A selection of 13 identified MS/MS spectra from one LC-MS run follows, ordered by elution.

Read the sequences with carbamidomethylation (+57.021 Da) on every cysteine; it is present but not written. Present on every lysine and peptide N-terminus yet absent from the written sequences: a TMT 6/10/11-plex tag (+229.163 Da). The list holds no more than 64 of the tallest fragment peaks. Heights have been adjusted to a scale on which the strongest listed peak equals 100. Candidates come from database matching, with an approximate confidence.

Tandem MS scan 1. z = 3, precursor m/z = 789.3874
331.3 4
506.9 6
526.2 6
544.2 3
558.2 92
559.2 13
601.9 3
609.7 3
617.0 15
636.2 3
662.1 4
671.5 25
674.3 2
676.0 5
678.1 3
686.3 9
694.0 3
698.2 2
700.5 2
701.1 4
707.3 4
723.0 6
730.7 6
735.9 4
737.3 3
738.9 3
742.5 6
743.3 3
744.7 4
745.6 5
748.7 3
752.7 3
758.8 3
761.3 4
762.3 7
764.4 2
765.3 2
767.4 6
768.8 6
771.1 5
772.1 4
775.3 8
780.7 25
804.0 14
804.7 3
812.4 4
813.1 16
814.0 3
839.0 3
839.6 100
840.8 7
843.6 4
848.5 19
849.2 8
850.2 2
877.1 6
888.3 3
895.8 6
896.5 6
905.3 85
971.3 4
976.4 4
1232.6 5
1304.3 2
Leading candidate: TPPQEETGYYQTALPGNDR
Confidence in the match: fairly confident, 90%
Alternatives: nothing close
Theoretical neutral mass: 2365.1389 Da; Neutral mass: 2365.140 Da
Marked peaks: 839.6: b13-H2O++ | 558.2: y5 | 905.3: b14++ | 671.5: y6 | 848.5: b13++ or y15-H2O++ | 813.1: b12++ | 617.0: b9++ | 804.0: b12-H2O++ | 559.2: y5 13C | 742.5: y7 | 1232.6: b9 | 331.3: b1 | 843.6: y8 | 678.1: y12++

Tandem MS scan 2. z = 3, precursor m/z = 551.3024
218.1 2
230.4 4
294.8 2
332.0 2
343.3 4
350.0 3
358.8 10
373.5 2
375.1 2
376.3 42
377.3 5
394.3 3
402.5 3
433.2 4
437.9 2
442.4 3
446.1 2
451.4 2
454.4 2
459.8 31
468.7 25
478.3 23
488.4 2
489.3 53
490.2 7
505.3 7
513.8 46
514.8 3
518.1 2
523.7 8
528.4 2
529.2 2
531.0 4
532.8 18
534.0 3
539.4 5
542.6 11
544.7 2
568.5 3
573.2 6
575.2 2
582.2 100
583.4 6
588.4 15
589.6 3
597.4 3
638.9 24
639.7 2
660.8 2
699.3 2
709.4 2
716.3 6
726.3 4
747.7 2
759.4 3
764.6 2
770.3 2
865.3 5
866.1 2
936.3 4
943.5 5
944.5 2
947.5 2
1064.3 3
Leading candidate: MCDQTAQVLK
Confidence in the match: confident, 99%
Alternatives: nothing close
Theoretical neutral mass: 1650.8839 Da; Neutral mass: 1650.885 Da
Marked peaks: 582.2: b8++ | 489.3: y2 | 376.3: y1 | 459.8: b6-H2O++ | 468.7: b6++ | 638.9: b9++ | 532.8: b7++ | 588.4: y3 | 358.8: y4++ | 490.2: y2 13C | 716.3: y4 | 377.3: y1 13C | 865.3: b5 | 433.2: b5++ | 936.3: b6 | 394.3: y5++ | 589.6: y3 13C | 1064.3: b7 | 866.1: b5 13C

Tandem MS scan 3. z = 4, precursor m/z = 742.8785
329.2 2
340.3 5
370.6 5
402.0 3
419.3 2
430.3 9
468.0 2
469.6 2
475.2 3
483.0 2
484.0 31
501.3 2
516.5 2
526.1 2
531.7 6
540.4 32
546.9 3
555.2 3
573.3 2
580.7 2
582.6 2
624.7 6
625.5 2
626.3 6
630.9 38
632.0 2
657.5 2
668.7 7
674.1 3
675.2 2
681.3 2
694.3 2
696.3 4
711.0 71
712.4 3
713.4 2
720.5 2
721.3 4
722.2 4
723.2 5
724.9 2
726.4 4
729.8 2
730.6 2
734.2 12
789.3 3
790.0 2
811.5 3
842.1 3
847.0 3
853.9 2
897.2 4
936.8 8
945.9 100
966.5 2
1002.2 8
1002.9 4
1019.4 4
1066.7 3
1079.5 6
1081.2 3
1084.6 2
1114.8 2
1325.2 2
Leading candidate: HTSANPELPSQTEAIAPLAHEDPSAR
Confidence in the match: confident, 99%
Alternatives: nothing close
Theoretical neutral mass: 2967.4889 Da; Neutral mass: 2967.485 Da
Marked peaks: 945.9: y18++ | 630.9: y18+++ | 540.4: b8++ | 484.0: b7++ | 430.3: y4 | 936.8: y18-H2O++ or y18-NH3++ | 1002.2: y19++ | 626.3: b4 | 370.6: b5++ | 696.3: b11++ | 1066.7: y20++ | 789.3: y15++ | 555.2: b3 | 966.5: b7 | 419.3: b6++

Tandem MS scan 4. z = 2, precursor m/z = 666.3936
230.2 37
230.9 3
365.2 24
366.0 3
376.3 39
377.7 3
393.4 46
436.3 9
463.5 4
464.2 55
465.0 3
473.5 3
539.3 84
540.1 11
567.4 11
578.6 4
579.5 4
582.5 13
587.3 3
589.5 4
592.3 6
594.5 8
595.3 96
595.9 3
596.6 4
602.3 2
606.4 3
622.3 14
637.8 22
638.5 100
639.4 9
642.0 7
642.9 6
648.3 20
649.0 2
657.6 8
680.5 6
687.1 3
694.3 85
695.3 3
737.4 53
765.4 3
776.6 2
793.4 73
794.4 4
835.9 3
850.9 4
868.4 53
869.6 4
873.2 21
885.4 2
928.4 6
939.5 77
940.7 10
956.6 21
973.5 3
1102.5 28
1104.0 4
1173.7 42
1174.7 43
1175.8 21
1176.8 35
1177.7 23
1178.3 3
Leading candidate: YAMVVYK
Confidence in the match: confident, 99%
Alternatives: nothing close
Theoretical neutral mass: 1330.7725 Da; Neutral mass: 1330.773 Da
Marked peaks: 638.5: y3 | 595.3: b3 | 694.3: b4 | 539.3: y2 | 939.5: y6 | 793.4: b5 | 464.2: b2 | 737.4: y4 | 868.4: y5 | 393.4: b1 | 376.3: y1 | 365.2: a1 | 956.6: b6 | 567.4: a3 | 639.4: y3 13C | 436.3: a2 | 794.4: b5 13C | 869.6: y5 13C | 695.3: b4 13C | 465.0: b2 13C

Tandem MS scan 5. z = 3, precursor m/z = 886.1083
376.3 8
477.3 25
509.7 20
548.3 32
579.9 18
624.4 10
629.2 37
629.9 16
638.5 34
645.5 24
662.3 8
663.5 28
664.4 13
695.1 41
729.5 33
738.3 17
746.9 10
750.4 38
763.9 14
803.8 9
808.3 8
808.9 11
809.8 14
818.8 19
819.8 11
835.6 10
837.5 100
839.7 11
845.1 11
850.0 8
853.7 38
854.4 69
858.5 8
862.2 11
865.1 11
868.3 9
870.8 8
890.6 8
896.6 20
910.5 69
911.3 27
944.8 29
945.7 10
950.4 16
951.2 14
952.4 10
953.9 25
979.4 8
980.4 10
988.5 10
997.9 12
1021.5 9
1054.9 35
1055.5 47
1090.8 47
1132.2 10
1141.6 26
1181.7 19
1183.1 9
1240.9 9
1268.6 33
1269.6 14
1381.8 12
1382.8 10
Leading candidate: DFTCHQGTVLSCAISSDATK
Confidence in the match: confident, 99%
Alternatives: nothing close
Theoretical neutral mass: 2655.3038 Da; Neutral mass: 2655.303 Da
Marked peaks: 837.5: y6 | 910.5: b14++ | 1090.8: b18++ | 695.1: b10++ | 750.4: y5 | 853.7: b13++ | 1054.9: b17++ | 638.5: b9++ | 1268.6: y10 | 729.5: b11-H2O++ | 548.3: y3 | 663.5: y4 | 477.3: y2 | 953.9: b15++ | 509.7: b6++ | 1181.7: y9 | 738.3: b11++ | 950.4: y7 | 1269.6: y10 13C | 664.4: y4 13C | 997.9: b16++ | 1381.8: y11 | 845.1: b13-H2O++ | 1132.2: b19-H2O++ | 1382.8: y11 13C | 988.5: b16-H2O++ | 1021.5: y8 | 376.3: y1

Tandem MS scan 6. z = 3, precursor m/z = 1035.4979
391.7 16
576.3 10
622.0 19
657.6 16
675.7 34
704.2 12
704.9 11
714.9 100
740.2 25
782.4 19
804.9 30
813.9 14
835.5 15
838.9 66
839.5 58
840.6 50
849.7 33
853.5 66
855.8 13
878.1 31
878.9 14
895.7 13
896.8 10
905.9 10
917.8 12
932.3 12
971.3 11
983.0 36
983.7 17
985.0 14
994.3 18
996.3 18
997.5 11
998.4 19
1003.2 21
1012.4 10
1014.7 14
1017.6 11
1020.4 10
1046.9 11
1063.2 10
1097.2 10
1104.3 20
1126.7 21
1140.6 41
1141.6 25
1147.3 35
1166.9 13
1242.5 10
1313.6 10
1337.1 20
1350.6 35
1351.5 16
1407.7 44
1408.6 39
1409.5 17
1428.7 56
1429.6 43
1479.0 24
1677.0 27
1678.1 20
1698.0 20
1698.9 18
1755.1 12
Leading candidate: LHCAAAPEYADPTAGPLGSTSCCSLLR
Confidence in the match: fairly confident, 90%
Alternatives: nothing close
Theoretical neutral mass: 3103.4728 Da; Neutral mass: 3103.472 Da
Marked peaks: 714.9: b11++ | 853.5: b6 | 838.9: y16++ | 1428.7: b11 | 1407.7: y13 | 1429.6: b11 13C | 1140.6: y10 | 1408.6: y13 13C | 983.0: b17++ | 1350.6: y12 | 849.7: b14++ | 878.1: b15++ | 804.9: b13-H2O++ | 1677.0: y16 | 1141.6: y10 13C | 740.2: y14++ | 1126.7: y21++ | 1698.0: b14 | 1678.1: y16 13C | 782.4: b5 | 622.0: b9++ | 1698.9: b14 13C | 996.3: y8 | 1351.5: y12 13C | 391.7: b5++ | 657.6: b10++ | 835.5: b6-H2O | 813.9: b13++ | 895.7: y7 | 704.2: y13++ | 932.3: y18++ | 1755.1: b15 | 997.5: y8 13C | 1313.6: b10 or y25++ | 1242.5: b9

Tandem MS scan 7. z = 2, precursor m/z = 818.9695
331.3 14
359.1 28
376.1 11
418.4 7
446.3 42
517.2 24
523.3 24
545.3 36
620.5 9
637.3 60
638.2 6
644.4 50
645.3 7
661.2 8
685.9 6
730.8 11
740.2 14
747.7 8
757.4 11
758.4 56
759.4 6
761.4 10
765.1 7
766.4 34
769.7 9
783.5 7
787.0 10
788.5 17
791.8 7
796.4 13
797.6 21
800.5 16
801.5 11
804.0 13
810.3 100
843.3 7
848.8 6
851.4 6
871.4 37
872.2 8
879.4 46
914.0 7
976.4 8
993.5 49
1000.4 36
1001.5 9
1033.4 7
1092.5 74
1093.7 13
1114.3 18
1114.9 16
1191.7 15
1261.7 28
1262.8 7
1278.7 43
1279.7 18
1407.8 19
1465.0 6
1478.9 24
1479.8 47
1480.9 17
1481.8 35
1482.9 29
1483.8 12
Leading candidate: ESVVNLENFK
Confidence in the match: confident, 99%
Alternatives: nothing close
Theoretical neutral mass: 1635.9238 Da; Neutral mass: 1635.924 Da
Marked peaks: 810.3: precursor-H2O++ | 1092.5: y7 | 637.3: y3 | 758.4: b5 | 644.4: b4 | 993.5: y6 | 879.4: y5 | 1278.7: y9 | 446.3: b2 | 871.4: b6 | 1000.4: b7 | 545.3: b3 | 766.4: y4 | 359.1: b1 | 1261.7: b9 | 523.3: y2 | 517.2: a3 | 1279.7: y9 13C | 1191.7: y8 | 331.3: a1 | 376.1: y1 | 1001.5: b7 13C | 976.4: y6-NH3 | 418.4: a2 | 645.3: b4 13C | 1262.8: b9 13C | 759.4: b5 13C | 638.2: y3 13C

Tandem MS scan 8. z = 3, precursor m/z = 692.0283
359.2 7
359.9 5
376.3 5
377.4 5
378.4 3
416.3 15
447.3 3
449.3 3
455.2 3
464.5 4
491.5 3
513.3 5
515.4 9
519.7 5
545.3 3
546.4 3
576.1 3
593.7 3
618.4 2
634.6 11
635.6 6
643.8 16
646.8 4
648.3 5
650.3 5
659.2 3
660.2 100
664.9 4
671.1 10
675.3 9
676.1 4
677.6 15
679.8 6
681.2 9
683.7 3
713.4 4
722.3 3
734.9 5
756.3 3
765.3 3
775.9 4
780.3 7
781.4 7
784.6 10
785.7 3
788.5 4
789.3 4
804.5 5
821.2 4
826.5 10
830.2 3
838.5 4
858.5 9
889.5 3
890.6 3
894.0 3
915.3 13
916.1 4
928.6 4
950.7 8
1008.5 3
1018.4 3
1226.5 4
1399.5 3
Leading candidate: GEEPAITEETLCVGLAR
Confidence in the match: confident, 99%
Alternatives: nothing close
Theoretical neutral mass: 2073.0615 Da; Neutral mass: 2073.063 Da
Marked peaks: 643.8: b10++ | 416.3: y4 or b2 | 915.3: b15++ | 826.5: b6 | 858.5: b14++ | 675.3: y6 | 515.4: y5 | 681.2: y12++ | 950.7: b16++ | 780.3: b12++ | 359.2: y3 | 713.4: b5 | 788.5: y7 | 676.1: y6 13C | 545.3: b3 | 889.5: y8

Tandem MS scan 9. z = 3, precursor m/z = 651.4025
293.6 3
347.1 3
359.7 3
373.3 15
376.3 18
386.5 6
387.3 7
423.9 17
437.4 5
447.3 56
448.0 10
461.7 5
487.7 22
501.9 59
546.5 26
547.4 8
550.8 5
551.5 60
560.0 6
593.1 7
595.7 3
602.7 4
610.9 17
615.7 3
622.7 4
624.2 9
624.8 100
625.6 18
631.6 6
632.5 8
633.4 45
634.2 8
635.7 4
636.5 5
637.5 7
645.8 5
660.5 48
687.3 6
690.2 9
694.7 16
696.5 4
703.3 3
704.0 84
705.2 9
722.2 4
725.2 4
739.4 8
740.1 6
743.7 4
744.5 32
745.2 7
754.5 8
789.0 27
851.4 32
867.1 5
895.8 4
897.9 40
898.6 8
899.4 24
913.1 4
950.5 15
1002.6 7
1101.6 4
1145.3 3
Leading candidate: KWTQVFASVAK
Confidence in the match: confident, 99%
Alternatives: nothing close
Theoretical neutral mass: 1951.1864 Da; Neutral mass: 1951.186 Da
Marked peaks: 624.8: b6++ | 704.0: b8++ | 551.5: b5++ | 501.9: b4++ | 447.3: y2 | 660.5: b7++ | 633.4: y4 | 851.4: y6 | 744.5: b9-H2O++ | 789.0: b10++ | 546.5: y3 | 376.3: y1 | 950.5: y7 | 547.4: y3 13C | 1002.6: b4 | 387.3: b2++ | 1101.6: b5

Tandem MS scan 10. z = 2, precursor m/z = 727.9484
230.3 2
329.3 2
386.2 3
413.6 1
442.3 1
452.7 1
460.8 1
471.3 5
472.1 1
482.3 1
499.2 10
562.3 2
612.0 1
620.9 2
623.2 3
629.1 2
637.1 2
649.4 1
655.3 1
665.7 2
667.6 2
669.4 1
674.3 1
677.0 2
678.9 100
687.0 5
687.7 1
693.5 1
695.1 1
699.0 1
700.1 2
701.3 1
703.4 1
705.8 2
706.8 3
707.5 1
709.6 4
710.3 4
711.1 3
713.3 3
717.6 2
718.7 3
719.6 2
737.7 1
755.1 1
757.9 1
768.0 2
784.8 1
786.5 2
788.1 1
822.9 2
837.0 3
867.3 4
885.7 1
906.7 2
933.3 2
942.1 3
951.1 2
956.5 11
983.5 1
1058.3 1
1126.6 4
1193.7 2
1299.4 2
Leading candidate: VGLPAGLTALASR
Confidence in the match: fairly confident, 90%
Alternatives: nothing close
Theoretical neutral mass: 1453.8820 Da; Neutral mass: 1453.882 Da
Marked peaks: 956.5: y10 | 499.2: b3 | 471.3: a3 | 1126.6: y12 | 713.3: y7-H2O | 386.2: b2 | 667.6: b5

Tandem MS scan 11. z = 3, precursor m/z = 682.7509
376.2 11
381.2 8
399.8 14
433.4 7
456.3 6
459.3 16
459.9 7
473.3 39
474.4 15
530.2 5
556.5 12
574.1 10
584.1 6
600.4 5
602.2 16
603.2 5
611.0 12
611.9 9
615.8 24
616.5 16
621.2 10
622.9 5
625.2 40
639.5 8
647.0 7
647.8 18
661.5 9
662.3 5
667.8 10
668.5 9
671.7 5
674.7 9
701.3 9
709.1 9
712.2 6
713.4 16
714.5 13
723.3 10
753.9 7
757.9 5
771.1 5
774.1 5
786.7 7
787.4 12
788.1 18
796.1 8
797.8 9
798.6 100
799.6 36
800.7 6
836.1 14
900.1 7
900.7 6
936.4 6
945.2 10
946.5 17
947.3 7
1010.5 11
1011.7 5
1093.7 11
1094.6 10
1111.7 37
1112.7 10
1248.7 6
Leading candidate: LISGLPSLTHPVEPK
Confidence in the match: confident, 99%
Alternatives: nothing close
Theoretical neutral mass: 2045.2291 Da; Neutral mass: 2045.231 Da
Marked peaks: 798.6: y5 | 625.2: b10++ | 473.3: y2 | 1111.7: b9 | 799.6: y5 13C | 615.8: b10-H2O++ | 602.2: y3 | 713.4: b5 | 474.4: y2 13C | 836.1: b14++ | 399.8: y5++ | 556.5: b9++ | 1010.5: b8 | 376.2: y1 | 1112.7: b9 13C | 723.3: b12++ | 667.8: y10++ | 701.3: y4 | 796.1: y13++ | 1248.7: b10 | 603.2: y3 13C | 600.4: b4 | 1011.7: b8 13C

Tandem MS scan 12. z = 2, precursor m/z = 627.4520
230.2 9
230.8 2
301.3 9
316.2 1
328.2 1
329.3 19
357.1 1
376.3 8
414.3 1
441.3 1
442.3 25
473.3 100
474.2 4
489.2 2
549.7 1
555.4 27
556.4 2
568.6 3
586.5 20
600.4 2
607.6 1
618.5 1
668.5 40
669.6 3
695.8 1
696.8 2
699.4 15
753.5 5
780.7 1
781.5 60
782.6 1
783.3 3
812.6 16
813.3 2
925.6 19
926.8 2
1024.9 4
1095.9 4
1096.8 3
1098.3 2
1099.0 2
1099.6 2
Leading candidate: VILLIPK
Confidence in the match: confident, 99%
Alternatives: nothing close
Theoretical neutral mass: 1252.8888 Da; Neutral mass: 1252.889 Da
Marked peaks: 473.3: y2 | 781.5: b5 | 668.5: b4 | 555.4: b3 | 442.3: b2 | 586.5: y3 | 925.6: y6 | 329.3: b1 | 812.6: y5 | 699.4: y4 | 301.3: a1 | 376.3: y1 | 753.5: a5 | 474.2: y2 13C | 669.6: b4 13C | 926.8: y6 13C | 556.4: b3 13C | 782.6: b5 13C

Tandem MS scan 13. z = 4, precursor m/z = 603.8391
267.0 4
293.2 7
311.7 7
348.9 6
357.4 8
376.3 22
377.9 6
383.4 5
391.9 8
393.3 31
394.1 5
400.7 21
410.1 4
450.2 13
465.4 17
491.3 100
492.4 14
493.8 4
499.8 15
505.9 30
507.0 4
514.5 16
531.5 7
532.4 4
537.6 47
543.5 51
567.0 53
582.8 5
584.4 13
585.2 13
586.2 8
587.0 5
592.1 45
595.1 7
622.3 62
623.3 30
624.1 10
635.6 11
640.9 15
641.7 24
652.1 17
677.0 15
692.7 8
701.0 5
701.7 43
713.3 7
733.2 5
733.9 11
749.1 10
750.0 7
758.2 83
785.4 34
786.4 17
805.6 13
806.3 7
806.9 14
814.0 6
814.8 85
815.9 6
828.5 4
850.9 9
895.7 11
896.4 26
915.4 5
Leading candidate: VANAQSFNAIGVLIYMDK
Confidence in the match: confident, 99%
Alternatives: nothing close
Theoretical neutral mass: 2411.3288 Da; Neutral mass: 2411.327 Da
Marked peaks: 491.3: y2 | 814.8: b14++ | 758.2: b13++ | 622.3: y3 | 567.0: b9++ | 701.7: b12++ | 785.4: y4 | 393.3: y4++ | 623.3: y3 13C | 376.3: y1 | 786.4: y4 13C | 652.1: b11++ | 640.9: y9++ | 806.9: y12++ | 492.4: y2 13C | 585.2: b4 | 584.4: y8++ | 805.6: b14-H2O++ | 733.9: y11++ | 749.1: b13-H2O++ | 850.9: y13++ | 357.4: b5++ | 311.7: y3++ | 713.3: b5

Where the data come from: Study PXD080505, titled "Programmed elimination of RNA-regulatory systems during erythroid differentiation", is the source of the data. The study covers Homo sapiens and Mus musculus. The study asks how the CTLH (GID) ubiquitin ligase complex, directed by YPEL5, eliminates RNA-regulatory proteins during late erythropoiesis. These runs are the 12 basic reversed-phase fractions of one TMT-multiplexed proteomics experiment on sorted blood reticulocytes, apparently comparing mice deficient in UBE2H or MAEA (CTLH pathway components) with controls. Recorded for this sample: material: sorted blood reticulocytes; method: TMT multiplexed, SPS-MS3 with FAIMS; fraction: BPRP fraction 06. Protein digestion was performed with trypsin. The experiment used CID for fragmentation. MS2 resolution: low (0.5 m/z tolerance).